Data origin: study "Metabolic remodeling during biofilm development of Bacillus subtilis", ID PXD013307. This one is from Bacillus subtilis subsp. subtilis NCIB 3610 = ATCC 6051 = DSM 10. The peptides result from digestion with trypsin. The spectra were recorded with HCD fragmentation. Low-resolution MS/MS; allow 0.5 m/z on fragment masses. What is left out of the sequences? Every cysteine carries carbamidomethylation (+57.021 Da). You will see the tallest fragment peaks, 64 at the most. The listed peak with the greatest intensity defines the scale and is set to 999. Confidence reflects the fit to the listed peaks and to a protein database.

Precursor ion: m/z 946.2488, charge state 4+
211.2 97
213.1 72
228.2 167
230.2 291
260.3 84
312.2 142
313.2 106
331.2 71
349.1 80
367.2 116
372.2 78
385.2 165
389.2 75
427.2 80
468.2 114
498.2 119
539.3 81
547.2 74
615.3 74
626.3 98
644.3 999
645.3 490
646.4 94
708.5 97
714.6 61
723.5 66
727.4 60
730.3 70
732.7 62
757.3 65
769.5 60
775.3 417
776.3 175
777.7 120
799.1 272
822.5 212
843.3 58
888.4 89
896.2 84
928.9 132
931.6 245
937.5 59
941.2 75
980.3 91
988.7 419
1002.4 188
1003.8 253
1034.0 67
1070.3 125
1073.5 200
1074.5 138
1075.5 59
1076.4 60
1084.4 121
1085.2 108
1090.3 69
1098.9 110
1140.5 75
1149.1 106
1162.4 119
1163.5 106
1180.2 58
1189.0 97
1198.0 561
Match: VKPLTPPDRPVLSIEFANYGQAEWANLMPGTEIK
Confidence: 99%
Theoretical neutral mass: 3780.9549 Da | Mass error: +3.0 ppm | Intensity explained: 45% | Backbone bonds with an ion: 13 of 33 | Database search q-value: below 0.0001 | Source protein: D-aminopeptidase (dppA, P26902) | Position in protein: 208-241 | Protein's organism: Bacillus subtilis | Observed mass: 3780.966 Da
Peak identities:
211.2 97 unknown
213.1 72 unknown
228.2 167 b(2)
230.2 291 unknown
260.3 84 y(2)
312.2 142 unknown
313.2 106 unknown
331.2 71 unknown
349.1 80 unknown
367.2 116 b(7)^2
372.2 78 y(3)-NH3
385.2 165 unknown
389.2 75 y(3)
427.2 80 unknown
468.2 114 unknown
498.2 119 unknown
539.3 81 b(5)
547.2 74 y(5)
615.3 74 unknown
626.3 98 y(6)-H2O
644.3 999 y(6)
645.3 490 y(6) iso1
646.4 94 unknown
708.5 97 unknown
714.6 61 unknown
723.5 66 unknown
727.4 60 unknown
730.3 70 y(13)^2
732.7 62 unknown
757.3 65 unknown
769.5 60 unknown
775.3 417 y(7)
776.3 175 y(7) iso1
777.7 120 unknown
799.1 272 unknown
822.5 212 unknown
843.3 58 unknown
888.4 89 y(8)
896.2 84 unknown
928.9 132 unknown
931.6 245 unknown
937.5 59 unknown
941.2 75 unknown
980.3 91 unknown
988.7 419 unknown
1002.4 188 y(9)
1003.8 253 unknown
1034.0 67 unknown
1070.3 125 unknown
1073.5 200 y(10)
1074.5 138 y(10) iso1
1075.5 59 unknown
1076.4 60 unknown
1084.4 121 unknown
1085.2 108 unknown
1090.3 69 unknown
1098.9 110 unknown
1140.5 75 unknown
1149.1 106 unknown
1162.4 119 b(21)^2
1163.5 106 unknown
1180.2 58 unknown
1189.0 97 unknown
1198.0 561 b(22)^2